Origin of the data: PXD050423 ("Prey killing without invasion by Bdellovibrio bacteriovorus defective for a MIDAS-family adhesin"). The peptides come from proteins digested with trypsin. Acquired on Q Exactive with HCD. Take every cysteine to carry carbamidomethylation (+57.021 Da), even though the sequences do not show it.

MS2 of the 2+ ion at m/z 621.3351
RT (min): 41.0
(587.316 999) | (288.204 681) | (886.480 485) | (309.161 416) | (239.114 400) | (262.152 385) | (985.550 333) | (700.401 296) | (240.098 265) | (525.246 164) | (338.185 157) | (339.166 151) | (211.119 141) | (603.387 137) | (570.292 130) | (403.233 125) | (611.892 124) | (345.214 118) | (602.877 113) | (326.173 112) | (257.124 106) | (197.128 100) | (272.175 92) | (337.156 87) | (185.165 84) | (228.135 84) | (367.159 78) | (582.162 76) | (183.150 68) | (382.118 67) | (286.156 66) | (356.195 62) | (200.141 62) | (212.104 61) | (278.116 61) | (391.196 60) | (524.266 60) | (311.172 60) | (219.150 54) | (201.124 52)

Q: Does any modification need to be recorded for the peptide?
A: No, none.

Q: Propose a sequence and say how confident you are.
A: QQVWLPVESR
Probability correct: 99%

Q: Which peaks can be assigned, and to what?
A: PV internal at 197.128 | QV-CO internal at 200.141 | QV internal at 228.135 | b2-H2O at 239.114 | b2-NH3 at 240.098 | b2 at 257.124 | y2 at 262.152 | VW internal at 286.156 | PVE internal at 326.173 | b3-H2O at 338.185 | b3-NH3 at 339.166 | b3 at 356.195 | y3 at 391.196 | b4-H2O at 524.266 | b4-NH3 at 525.246 | y5-NH3 at 570.292 | y5 at 587.316 | y6 at 700.401 | y7 at 886.480 | y8 at 985.550

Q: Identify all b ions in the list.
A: b2 and b3.